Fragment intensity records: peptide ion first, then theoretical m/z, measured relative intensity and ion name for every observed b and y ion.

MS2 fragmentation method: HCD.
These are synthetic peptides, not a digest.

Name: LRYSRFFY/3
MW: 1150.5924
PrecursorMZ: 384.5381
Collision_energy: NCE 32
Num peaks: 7
182.081 201 y1
270.192 40 b2
338.698 999 b5++
412.232 185 b6++
485.767 50 b7++
520.288 46 b4
823.457 40 b6

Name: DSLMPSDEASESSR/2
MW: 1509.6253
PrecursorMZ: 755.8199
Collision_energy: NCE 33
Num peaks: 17
175.119 26 y1
203.066 72 b2
262.151 6 y2
316.150 287 b3
349.183 39 y3
447.191 18 b4
478.226 15 y4
532.728 243 y10++
565.258 47 y5
598.248 47 y11++
636.295 73 y6
765.337 92 y7
880.364 64 y8
967.396 100 y9
1064.449 999 y10
1195.490 67 y11
1308.574 5 y12

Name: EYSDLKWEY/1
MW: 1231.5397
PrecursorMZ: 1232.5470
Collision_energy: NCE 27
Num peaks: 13
293.113 77 b2
380.145 16 b3
495.172 446 b4
497.203 79 y3
608.256 595 b5
625.298 558 y4
736.351 241 b6
738.382 211 y5
853.409 35 y6
922.430 999 b7
940.441 84 y7
1051.473 700 b8
1103.504 32 y8

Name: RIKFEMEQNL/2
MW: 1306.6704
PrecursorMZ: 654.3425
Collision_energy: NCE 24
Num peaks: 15
132.102 63 y1
246.145 329 y2
270.192 123 b2
374.203 167 y3
398.287 178 b3
467.744 67 b7++
503.246 71 y4
531.774 552 b8++
545.356 82 b4
588.795 999 b9++
634.286 73 y5
674.398 174 b5
805.439 236 b6
934.482 560 b7
1062.540 663 b8

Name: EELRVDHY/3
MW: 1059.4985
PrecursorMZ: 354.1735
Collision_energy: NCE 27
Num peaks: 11
182.081 215 y1
267.121 8 y4++
319.140 127 y2
345.172 999 y5++
401.714 597 y6++
434.167 120 y3
440.220 11 b7++
466.235 177 y7++
533.235 106 y4
689.337 7 y5
742.373 25 b6

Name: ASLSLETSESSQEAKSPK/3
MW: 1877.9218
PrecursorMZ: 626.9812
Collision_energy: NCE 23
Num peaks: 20
159.076 94 b2
244.166 9 y2
272.160 24 b3
331.198 16 y3
359.193 59 b4
394.219 12 y7++
472.277 20 b5
481.251 3 y9++
545.772 7 y10++
589.288 40 y11++
601.319 10 b6
639.812 130 y12++
704.334 368 y13++
760.876 369 y14++
787.431 16 y7
789.399 8 b8
804.392 999 y15++
860.934 411 y16++
904.450 101 y17++
961.495 4 y9